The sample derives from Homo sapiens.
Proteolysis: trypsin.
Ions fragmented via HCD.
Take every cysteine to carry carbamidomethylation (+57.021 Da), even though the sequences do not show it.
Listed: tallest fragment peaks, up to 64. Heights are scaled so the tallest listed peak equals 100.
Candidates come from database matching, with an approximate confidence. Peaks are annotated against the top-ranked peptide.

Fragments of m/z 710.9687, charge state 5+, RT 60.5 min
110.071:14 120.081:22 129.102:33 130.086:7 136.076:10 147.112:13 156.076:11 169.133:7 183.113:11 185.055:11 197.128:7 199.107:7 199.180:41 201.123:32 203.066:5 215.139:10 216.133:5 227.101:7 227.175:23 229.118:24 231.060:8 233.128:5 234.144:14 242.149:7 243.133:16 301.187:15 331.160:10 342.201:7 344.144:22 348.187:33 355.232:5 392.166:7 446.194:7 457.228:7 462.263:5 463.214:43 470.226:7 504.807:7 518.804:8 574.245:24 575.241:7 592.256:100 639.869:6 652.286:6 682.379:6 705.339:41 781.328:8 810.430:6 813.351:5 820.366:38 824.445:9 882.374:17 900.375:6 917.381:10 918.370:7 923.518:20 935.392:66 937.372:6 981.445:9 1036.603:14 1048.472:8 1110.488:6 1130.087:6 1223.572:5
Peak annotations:
- y5, 592.256
- y8, 935.392
- y4, 463.214
- II-CO internal, 199.180
- y6, 705.339
- y7, 820.366
- y3, 348.187
- y1-H2O, 129.102
- VT internal, 201.123
- EV internal, 229.118
- y5-H2O, 574.245
- II internal, 227.175
- IDD internal, 344.144
- b8, 923.518
- IE internal, 243.133
- b9, 1036.603
- y2, 234.144
- imm. H, 110.071
- y1, 147.112
- VT-H2O internal, 183.113
- y3-NH3, 331.160
- y8-H2O, 917.381
- IE-CO internal, 215.139
- y9, 1048.472
- b9(2+), 518.804
- DD internal, 231.060
- IEV internal, 342.201
- y1-NH3, 130.086
- y8-NH3, 918.370
- LQ internal, 242.149
- a2, 169.133
- PE-CO internal, 199.107
- LIDD internal, 457.228
- PEDK internal, 470.226
- b2, 197.128
- PE internal, 227.101
- b20-H2O(2+), 1130.087
- b11(2+), 639.869
- b7, 810.430
- b6, 682.379
- y2-H2O, 216.133
- LQI internal, 355.232
- DD-CO internal, 203.066
- b8(2+), 462.263
Peptide: VPEDKLQIIIEVTEM[Oxidation]LHNASLLIDDIEDNSK
Probability: 99%
PTMs: oxidation on M15 | Calculated mass: 3549.8124 Da | Precursor error: -1.5 ppm | Matched intensity: 82% | Backbone bonds with an ion: 15 of 30 | Source protein: Geranylgeranyl pyrophosphate synthase (GGPS1, O95749) | Neutral mass: 3549.807 Da | Residues whose order the peaks leave open: V1-P2, E3-L6, I10-E11, V12-L22